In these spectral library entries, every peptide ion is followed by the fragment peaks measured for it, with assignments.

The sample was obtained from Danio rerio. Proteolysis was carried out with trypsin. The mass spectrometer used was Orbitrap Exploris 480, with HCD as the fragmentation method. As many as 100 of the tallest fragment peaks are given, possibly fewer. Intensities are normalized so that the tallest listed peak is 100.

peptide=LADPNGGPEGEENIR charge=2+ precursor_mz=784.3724
(110.072 : 6)
(115.087 : 7)
(126.008 : 6)
(130.515 : 6)
(132.037 : 5)
(136.076 : 21)
(157.134 : 12) (a2)
(175.119 : 6) (y1)
(185.129 : 13) (b2)
(201.123 : 12)
(212.104 : 27) (PN internal)
(215.140 : 10)
(242.151 : 6)
(253.118 : 34)
(269.124 : 14) (PNG internal)
(279.135 : 8)
(284.187 : 9)
(285.554 : 6)
(300.156 : 18) (b3)
(309.122 : 8)
(326.147 : 7) (PNGG internal)
(359.231 : 9)
(364.188 : 8)
(364.420 : 6)
(378.205 : 9)
(384.154 : 5) (DPNG internal)
(402.243 : 7) (y3)
(426.115 : 10)
(472.229 : 13) (y8²⁺)
(494.408 : 5)
(531.294 : 13) (y4)
(591.259 : 7)
(625.299 : 10) (b7)
(625.802 : 11) (y12-H2O²⁺)
(626.288 : 30) (y12-NH3²⁺)
(634.799 : 100) (y12²⁺)
(660.327 : 10) (y5)
(683.798 : 10) (y13-NH3²⁺)
(692.310 : 14) (y13²⁺)
(692.826 : 6)
(717.349 : 33) (y6)
(781.835 : 12)
(943.449 : 61) (y8)
(1000.461 : 39) (y9)
(1057.493 : 69) (y10)
(1154.512 : 8) (y11-NH3)
(1171.528 : 25) (y11)
(1172.551 : 12)
(1182.509 : 11)
(1251.583 : 8)
(1268.587 : 36) (y12)
Chance of being right: 99%